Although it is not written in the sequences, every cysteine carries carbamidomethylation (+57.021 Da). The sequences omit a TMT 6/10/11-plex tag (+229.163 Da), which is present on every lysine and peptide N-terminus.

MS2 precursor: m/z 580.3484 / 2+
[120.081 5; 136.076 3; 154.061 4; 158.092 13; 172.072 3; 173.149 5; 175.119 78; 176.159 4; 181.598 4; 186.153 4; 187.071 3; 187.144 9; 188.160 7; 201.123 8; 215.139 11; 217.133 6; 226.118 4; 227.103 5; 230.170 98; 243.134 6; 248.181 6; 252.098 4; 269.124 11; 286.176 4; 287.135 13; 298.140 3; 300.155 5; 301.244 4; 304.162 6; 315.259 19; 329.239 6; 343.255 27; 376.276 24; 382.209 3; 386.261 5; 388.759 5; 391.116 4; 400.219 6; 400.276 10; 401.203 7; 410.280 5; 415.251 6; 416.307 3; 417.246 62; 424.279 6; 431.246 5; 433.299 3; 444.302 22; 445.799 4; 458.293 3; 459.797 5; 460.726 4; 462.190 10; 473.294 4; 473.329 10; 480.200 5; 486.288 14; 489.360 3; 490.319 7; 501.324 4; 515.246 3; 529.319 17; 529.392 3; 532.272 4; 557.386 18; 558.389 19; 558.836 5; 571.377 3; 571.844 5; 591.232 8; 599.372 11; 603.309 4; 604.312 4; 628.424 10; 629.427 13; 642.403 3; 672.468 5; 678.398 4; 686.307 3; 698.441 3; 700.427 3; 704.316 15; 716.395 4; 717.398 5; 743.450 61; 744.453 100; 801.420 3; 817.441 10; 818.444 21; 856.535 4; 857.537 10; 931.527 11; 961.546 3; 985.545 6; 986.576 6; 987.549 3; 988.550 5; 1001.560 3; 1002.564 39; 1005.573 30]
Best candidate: LTLADIER
Assignment confidence: 99%
Modified residues: only the fixed ones; Chemical formula: C48[13C]4H91N12[15N]O16; Calculated mass: 1158.6811 Da; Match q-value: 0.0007; Protein's organism: Rattus norvegicus; Neutral mass: 1158.682 Da
Peak labels: 230.170 -> intact tag | 175.119 -> y1 | 417.246 -> y3 | 743.450 -> b5 | 343.255 -> b1 | 444.302 -> b2 | 315.259 -> a1 | 557.386 -> b3 | 287.135 -> y2-NH3 | 158.092 -> y1-NH3 | 628.424 -> b4 | 817.441 -> y7 | 401.203 -> internal TLAD | 304.162 -> y2 | 400.219 -> y3-NH3 | 300.155 -> internal LAD | 856.535 -> b6 | 532.272 -> y4 | 603.309 -> y5 | 716.395 -> y6 | 286.176 -> internal TLA | 515.246 -> y4-NH3 | 416.307 -> a2 | 529.392 -> a3

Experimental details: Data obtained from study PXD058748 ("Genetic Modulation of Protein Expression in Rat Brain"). Origin (species): Rattus norvegicus. The sample: material: whole brain. Proteins were proteolysed with trypsin. Tandem mass spectra were obtained on Orbitrap Fusion by means of HCD fragmentation.